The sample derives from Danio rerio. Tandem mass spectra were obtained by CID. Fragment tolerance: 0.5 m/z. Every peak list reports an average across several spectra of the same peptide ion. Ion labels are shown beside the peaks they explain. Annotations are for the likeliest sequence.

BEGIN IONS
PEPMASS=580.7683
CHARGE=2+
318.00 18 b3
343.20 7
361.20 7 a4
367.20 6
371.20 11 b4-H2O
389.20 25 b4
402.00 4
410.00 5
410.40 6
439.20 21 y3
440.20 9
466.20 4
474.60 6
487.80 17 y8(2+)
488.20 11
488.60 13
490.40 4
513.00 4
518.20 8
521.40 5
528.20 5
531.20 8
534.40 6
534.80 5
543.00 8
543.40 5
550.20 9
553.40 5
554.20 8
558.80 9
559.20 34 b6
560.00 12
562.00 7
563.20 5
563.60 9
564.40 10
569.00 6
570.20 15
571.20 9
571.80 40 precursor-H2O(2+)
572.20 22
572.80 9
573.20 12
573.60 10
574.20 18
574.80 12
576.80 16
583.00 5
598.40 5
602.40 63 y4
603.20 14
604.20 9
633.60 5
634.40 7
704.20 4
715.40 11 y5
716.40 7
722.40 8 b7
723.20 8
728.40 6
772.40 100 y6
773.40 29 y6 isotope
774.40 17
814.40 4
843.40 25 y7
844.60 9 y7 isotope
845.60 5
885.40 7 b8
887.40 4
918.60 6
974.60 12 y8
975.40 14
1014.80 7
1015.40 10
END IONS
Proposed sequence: ADMAGIYYEK 99%
Modifications: none; Monoisotopic mass: 1159.5220 Da; Protein match: Glycerophosphocholine cholinephosphodiesterase ENPP6 (enpp6, Q5BKW7); Organism: Danio rerio; Order taken from the database: A1-D2, E9-K10